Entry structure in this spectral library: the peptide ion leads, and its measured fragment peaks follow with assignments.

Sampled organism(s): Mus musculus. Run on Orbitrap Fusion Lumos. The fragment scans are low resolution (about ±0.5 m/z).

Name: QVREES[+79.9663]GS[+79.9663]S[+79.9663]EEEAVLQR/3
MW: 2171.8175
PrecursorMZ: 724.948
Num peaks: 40
136.03 515
152.04 999 y2++
153.02 200
175.07 251 y1
183.11 234
281.01 281
286.14 191 y2-NH3
299.15 202
303.16 239 y2
312.19 278
381.05 188
384.33 279
416.19 836 y3
417.37 230 y3 isotope
442.92 247
445.00 370
453.80 329
486.82 201
495.96 342
504.30 316
509.40 505
515.20 680 y4
516.19 223 y4 isotope
574.56 260
582.26 187
583.13 348
586.29 797 y5
587.35 244 y5 isotope
593.96 194
609.40 219
615.19 369
621.49 466
625.34 222
638.51 384
642.44 201
647.56 238
660.56 284
715.33 499 y6
716.38 267 y6 isotope
844.32 246 y7
Posterior probability: 0.99